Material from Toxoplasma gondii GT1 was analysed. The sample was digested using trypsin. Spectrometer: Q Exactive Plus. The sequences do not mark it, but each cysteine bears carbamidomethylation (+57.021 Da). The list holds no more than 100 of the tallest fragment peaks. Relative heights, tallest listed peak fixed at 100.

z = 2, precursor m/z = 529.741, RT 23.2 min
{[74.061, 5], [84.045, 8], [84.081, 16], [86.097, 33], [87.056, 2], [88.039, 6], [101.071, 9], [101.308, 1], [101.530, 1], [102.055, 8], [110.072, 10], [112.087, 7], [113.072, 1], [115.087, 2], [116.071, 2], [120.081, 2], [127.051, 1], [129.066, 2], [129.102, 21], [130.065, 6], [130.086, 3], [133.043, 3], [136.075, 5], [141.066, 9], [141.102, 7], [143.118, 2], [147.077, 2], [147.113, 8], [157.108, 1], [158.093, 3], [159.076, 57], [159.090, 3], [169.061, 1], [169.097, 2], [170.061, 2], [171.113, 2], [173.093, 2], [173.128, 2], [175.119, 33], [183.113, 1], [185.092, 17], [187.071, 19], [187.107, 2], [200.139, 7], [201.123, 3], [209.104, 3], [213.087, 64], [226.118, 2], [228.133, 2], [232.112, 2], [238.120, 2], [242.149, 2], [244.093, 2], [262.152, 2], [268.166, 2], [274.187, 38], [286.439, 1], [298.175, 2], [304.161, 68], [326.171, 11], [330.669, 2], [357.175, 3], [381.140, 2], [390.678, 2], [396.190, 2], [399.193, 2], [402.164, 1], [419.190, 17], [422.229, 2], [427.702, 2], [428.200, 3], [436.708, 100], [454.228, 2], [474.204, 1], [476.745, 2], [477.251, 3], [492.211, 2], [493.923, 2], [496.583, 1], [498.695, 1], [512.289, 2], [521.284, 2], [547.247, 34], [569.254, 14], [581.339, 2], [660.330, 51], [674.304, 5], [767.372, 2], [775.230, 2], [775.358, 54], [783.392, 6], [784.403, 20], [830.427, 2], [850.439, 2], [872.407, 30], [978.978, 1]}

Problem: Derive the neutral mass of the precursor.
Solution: 1057.467 Da, found by subtracting 1.00728 from the m/z and multiplying the difference by 2.

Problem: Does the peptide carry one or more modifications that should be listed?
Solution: None to report.

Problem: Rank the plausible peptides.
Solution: DAPDIQDER
Reliability: 0.99

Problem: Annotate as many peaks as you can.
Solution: y(1) 175.119 | y(2) 304.161 | y(3) 419.190 | y(4) 547.247 | y(5) 660.330 | y(5)^2 330.669 | y(6) 775.358 | y(7) 872.407 | y(7)^2 436.708 | b(2) 187.071 | y(1)-H2O 157.108 | y(1)-NH3 158.093 | y(3)-NH3 402.164 | y(7)-H2O^2 427.702 | y(7)-NH3^2 428.200 | b(2)-H2O 169.061 | b(4)-H2O 381.140 | a(1) 88.039 | a(2) 159.076 | int AP-CO 141.102 | int AP 169.097 | int PD-CO 185.092 | int PD 213.087 | int IQ 242.149 | int QD 244.093 | int PDI 326.171 | int DIQ 357.175 | int PDIQ 454.228 | int PDIQD 569.254 | imm. E-H2O 84.045 | imm. L/I 86.097 | imm. Q 101.071 | imm. E 102.055 | imm. R-NH3 112.087